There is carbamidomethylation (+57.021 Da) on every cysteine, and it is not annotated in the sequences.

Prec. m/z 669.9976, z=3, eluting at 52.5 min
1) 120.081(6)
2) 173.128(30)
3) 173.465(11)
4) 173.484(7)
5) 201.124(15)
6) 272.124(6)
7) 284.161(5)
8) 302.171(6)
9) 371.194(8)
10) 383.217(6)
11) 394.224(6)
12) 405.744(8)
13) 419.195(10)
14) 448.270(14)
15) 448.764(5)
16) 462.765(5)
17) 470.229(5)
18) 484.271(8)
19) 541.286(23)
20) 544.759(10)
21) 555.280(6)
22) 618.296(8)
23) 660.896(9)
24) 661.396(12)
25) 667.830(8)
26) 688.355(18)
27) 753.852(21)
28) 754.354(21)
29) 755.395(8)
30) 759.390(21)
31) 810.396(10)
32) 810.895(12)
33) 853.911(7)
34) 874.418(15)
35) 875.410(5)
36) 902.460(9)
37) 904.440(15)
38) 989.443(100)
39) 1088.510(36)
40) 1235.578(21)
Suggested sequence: SLTSLGDVFVN[+0.9840]DAFGTAHR [high]
PTMs: deamidation on N11
Calculated mass: 2006.9698 Da
Matched intensity: 83%
Source protein: Phosphoglycerate kinase (pgk1, B6K4U7)
Location: 151-169
Measured neutral mass: 2006.971 Da
Interpreted peaks: 120.081 is F immonium, 173.128 is a2, 201.124 is b2, 272.124 is int(GDV), 284.161 is b3-H2O, 302.171 is b3, 371.194 is b4-H2O, 383.217 is y3, 419.195 is int(GDVF), 484.271 is y4, 541.286 is y5, 544.759 is y10^2, 618.296 is y11^2, 667.830 is y12^2, 688.355 is y6, 753.852 is y14^2, 754.354 is y14^2+i, 755.395 is b8-H2O, 759.390 is y7, 810.396 is y15^2, 810.895 is y15^2+i, 853.911 is y16^2, 874.418 is y8, 902.460 is b9-H2O, 904.440 is y17^2, 989.443 is y9, 1088.510 is y10, 1235.578 is y11

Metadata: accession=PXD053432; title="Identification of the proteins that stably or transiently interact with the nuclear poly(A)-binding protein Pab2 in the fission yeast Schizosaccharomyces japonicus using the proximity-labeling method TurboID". The sample was taken from Schizosaccharomyces japonicus. The study asks which proteins stably or transiently associate with the nuclear poly(A)-binding protein Pab2 in fission yeast Schizosaccharomyces japonicus, as part of work on Pab2's role in centromeric heterochromatin. Biotinylated proteins from a strain expressing Pab2-TurboID were compared with those from the untagged parental strain. Sample conditions: material: vegetative cells; genotype: parental strain (untagged); treatment: no bait (parental control); extract: streptavidin enrichment of biotinylated proteins. Proteins were subjected to digestion with trypsin. Measured on Orbitrap Fusion (HCD).